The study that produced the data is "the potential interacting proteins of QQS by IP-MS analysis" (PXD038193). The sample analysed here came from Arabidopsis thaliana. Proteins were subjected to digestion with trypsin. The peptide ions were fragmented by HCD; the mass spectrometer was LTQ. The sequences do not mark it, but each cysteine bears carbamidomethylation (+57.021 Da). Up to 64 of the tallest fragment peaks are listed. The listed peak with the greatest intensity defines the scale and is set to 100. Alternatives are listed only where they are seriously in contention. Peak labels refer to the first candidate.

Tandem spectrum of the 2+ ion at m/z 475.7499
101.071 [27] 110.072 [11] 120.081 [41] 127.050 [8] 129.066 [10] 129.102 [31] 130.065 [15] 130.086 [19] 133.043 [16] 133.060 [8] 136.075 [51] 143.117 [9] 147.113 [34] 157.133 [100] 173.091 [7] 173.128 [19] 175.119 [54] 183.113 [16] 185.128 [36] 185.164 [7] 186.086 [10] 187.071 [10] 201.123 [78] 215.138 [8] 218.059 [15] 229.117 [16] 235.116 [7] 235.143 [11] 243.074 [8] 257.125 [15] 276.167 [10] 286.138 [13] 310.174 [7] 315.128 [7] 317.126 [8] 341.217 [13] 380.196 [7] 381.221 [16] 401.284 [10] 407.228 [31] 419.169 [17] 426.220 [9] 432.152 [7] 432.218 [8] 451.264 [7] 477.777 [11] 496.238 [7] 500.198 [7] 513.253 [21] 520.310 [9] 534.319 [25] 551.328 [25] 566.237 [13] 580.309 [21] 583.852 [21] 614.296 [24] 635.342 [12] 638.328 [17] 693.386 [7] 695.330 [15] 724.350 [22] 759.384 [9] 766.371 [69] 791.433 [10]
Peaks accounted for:
136.075  imm Y
157.133  a2
175.119  y1
185.128  b2
451.264  y3
580.309  y4
695.330  y5
766.371  y6
Best hit: AIADEYLR
Certainty: 0.99
Modifications: none
Chemical formula: C42H67N11O14
Matched intensity: 29%
Order not shown by the fragments: A1-I2, Y6-L7
Likely interfering peptide: CGVDLPYK (2+), giving y1 147.113, b2 218.059, y2 310.174, b3 317.126, y3 407.228, b4 432.152, y4 520.310, y5 635.342, y7 791.433